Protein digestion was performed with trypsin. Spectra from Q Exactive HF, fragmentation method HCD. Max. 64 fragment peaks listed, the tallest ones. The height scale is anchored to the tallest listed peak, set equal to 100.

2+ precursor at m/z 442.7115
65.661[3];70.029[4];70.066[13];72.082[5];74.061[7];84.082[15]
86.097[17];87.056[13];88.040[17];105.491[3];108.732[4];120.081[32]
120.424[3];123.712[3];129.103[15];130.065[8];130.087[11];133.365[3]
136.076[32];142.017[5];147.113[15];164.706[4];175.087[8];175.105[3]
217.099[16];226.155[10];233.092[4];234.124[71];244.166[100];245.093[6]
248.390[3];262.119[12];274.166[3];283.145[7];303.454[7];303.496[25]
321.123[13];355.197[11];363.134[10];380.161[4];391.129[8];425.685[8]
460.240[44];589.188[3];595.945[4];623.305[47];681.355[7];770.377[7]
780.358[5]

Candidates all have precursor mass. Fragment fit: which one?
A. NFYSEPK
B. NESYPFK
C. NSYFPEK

A
Per candidate, the matched b and y ions number 6 for A, 2 for B and 2 for C.

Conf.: confident
Annotation: 244.166 is y2 | 234.124 is a2 | 623.305 is y5 | 460.240 is y4 | 120.081 is imm(F) | 136.076 is imm(Y) | 129.103 is y1-H2O | 147.113 is y1 | 84.082 is imm(K-NH3) | 87.056 is a1 | 70.066 is imm(P) | 262.119 is b2 | 355.197 is y3-H2O | 130.087 is y1-NH3 | 226.155 is y2-H2O | 770.377 is y6 | 245.093 is b2-NH3